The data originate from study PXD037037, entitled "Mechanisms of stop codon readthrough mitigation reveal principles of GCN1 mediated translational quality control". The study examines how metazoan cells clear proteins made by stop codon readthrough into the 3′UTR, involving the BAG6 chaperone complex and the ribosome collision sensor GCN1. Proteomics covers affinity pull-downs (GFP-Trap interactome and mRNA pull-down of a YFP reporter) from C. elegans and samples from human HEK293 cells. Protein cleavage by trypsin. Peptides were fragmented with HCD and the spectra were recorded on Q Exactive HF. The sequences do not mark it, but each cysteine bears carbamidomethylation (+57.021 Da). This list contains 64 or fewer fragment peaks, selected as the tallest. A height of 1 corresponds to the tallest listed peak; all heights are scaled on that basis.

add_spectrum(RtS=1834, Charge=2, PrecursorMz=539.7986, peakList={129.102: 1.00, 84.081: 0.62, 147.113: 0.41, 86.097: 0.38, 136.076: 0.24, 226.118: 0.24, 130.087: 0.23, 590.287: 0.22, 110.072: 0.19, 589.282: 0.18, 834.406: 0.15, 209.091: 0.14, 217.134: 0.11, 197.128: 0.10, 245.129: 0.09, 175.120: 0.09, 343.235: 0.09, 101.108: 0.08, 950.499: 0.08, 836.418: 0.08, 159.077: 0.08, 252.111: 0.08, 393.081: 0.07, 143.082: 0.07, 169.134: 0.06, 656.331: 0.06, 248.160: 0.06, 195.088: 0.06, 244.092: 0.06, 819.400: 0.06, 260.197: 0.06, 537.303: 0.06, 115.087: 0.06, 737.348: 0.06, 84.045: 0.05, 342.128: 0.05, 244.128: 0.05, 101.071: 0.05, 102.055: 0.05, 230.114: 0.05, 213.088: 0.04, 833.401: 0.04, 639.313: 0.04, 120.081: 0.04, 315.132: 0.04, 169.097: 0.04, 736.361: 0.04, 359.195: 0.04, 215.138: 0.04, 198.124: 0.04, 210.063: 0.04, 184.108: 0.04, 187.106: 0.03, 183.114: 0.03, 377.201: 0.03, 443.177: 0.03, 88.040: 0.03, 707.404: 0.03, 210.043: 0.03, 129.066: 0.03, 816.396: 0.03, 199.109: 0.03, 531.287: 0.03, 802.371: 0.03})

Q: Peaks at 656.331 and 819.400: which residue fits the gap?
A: A gap of 163.069 fits tyrosine (Y), residue mass 163.063.

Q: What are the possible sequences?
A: KNEAVNYIK
ID confidence: 99%
Could also be: none close

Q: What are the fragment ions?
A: 84.05 [imm E-H2O]; 84.08 [imm K-NH3]; 86.10 [imm L/I]; 101.11 [a1]; 102.06 [imm E]; 129.10 [y1-H2O]; 130.09 [y1-NH3]; 136.08 [imm Y]; 147.11 [y1]; 226.12 [b2-NH3]; 260.20 [y2]; 315.13 [NEA internal]; 531.29 [parent-NH3 2+]; 537.30 [y4]; 639.31 [b6-NH3]; 656.33 [b6]; 707.40 [y6]; 802.37 [b7-NH3]; 819.40 [b7]; 950.50 [y8]